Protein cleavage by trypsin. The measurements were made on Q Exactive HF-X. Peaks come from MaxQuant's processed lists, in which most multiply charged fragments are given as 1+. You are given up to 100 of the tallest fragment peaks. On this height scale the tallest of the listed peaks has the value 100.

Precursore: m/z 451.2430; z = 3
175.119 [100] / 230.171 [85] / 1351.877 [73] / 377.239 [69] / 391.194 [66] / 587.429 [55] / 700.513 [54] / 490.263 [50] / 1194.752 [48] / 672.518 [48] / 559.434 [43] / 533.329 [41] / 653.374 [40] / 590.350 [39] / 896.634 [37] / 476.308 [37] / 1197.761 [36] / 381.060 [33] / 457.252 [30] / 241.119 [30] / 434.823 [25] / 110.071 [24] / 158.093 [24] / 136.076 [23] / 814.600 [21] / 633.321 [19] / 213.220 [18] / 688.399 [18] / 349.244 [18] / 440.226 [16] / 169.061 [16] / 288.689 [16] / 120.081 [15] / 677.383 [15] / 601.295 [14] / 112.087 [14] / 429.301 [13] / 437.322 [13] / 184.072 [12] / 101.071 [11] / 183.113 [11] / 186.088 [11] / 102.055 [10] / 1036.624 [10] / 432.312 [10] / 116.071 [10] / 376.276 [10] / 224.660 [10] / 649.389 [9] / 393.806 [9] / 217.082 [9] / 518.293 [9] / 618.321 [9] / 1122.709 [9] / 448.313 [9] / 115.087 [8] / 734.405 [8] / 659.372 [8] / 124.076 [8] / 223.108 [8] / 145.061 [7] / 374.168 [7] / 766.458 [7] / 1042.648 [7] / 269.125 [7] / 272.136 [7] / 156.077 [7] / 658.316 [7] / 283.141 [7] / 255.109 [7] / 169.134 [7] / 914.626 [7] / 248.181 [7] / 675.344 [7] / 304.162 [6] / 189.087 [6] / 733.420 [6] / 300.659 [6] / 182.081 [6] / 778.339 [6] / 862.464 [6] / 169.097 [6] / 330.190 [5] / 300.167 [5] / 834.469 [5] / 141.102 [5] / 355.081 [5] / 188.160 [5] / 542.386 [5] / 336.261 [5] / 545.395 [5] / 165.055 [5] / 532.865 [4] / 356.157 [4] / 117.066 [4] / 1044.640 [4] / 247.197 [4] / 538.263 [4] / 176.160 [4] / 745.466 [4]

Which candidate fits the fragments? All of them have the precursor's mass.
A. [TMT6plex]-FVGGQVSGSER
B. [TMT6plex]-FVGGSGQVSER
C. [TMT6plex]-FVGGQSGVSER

B, [TMT6plex]-FVGGSGQVSER.

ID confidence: 99%
Explained peaks: {"immonium Q": 101.07, "immonium E": 102.06, "immonium R-NH3": 112.09, "immonium F": 120.08, "y(1)-NH3": 158.09, "y(1)": 175.12, "cleaved tag": 230.17, "y(5)-H2O++": 300.66, "y(2)": 304.16, "a(1)": 349.24, "y(3)-NH3": 374.17, "b(1)": 377.24, "y(3)": 391.19, "a(2)": 448.31, "b(2)": 476.31, "y(4)": 490.26, "b(3)": 533.33, "b(4)": 590.35, "y(5)-NH3": 601.30, "y(5)": 618.32, "a(5)": 649.39, "y(6)-NH3": 658.32, "b(5)-H2O": 659.37, "y(6)": 675.34, "b(5)": 677.38, "b(6)": 734.41, "a(7)": 834.47, "b(7)": 862.46}